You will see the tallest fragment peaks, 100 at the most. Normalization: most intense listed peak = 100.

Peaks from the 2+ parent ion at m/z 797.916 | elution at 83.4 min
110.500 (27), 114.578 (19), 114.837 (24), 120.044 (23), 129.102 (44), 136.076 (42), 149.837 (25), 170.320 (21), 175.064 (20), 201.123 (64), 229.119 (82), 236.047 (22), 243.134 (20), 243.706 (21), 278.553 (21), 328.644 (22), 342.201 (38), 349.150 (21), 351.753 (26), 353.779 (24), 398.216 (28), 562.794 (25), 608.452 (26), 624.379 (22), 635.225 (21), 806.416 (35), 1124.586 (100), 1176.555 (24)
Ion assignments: 129.102: y1-H2O | 201.123: a2 | 229.119: b2 | 243.134: internal LE | 342.201: b3 | 398.216: y3 | 562.794: y10++ | 624.379: y5 | 1124.586: y10
Proposed peptide: DLLEPGC[Carbamidomethyl]SVLLNHK
Estimated confidence: 90%
Elemental formula: C69H115N19O22S | Calculated mass: 1593.8185 Da | Explained intensity: 48% | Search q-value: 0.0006 | Source protein: 26S proteasome regulatory subunit 4 (PSMC1, A0A671VLR0) | Location: 154-167 | Organism: Sparus aurata | Neutral mass: 1593.817 Da

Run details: Biological source: Sparus aurata. Sample details: material: skin mucus; treatment: hypoxia. The protease used was trypsin. Acquisition instrument: Q Exactive.